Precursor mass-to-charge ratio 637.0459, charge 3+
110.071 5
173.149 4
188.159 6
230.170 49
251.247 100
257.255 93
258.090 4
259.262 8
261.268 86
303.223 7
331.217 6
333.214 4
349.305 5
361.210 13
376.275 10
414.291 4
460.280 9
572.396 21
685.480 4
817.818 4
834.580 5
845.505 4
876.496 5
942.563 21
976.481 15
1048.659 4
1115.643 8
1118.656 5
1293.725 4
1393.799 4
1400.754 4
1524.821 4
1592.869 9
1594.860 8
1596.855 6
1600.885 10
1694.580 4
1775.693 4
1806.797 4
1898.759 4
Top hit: [TMT6plex]-MVLQC[Carbamidomethyl]DVTK[TMT6plex]K[TMT6plex] (90%)
Calculated monoisotopic mass: 1908.1145 Da; Precursor mass error: +0.7 ppm; Share of listed intensity explained: 18%; Bond coverage: 5 of 9; Protein: Dynein heavy chain, axonemal (MGAL_10B063050, A0A8B6DPS1); Location: 4352-4361; Stretches of unproven order: L3-D6, T8-K9
Matched peaks:
110.071 5 ?
173.149 4 ?
188.159 6 ?
230.170 49 tag ion
251.247 100 ?
257.255 93 ?
258.090 4 ?
259.262 8 ?
261.268 86 ?
303.223 7 ?
331.217 6 ?
333.214 4 a1
349.305 5 ?
361.210 13 b1
376.275 10 y1
414.291 4 ?
460.280 9 b2
572.396 21 ?
685.480 4 ?
817.818 4 ?
834.580 5 y3
845.505 4 ?
876.496 5 ?
942.563 21 ?
976.481 15 b6
1048.659 4 ?
1115.643 8 ?
1118.656 5 ?
1293.725 4 ?
1393.799 4 ?
1400.754 4 ?
1524.821 4 ?
1592.869 9 ?
1594.860 8 ?
1596.855 6 ?
1600.885 10 ?
1694.580 4 ?
1775.693 4 ?
1806.797 4 ?
1898.759 4 ?

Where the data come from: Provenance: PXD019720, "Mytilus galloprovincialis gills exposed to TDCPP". Sample origin: Mytilus galloprovincialis. Conditions of this sample: run type: fraction series; material: gills; mixed conditions: control, solvent control (acetone) and TDCPP 10 µg/L at 7 and 28 days; extract: high pH reversed-phase peptide fraction; fraction: fraction 7. The peptides result from digestion with trypsin. Instrument of acquisition: LTQ Orbitrap Elite.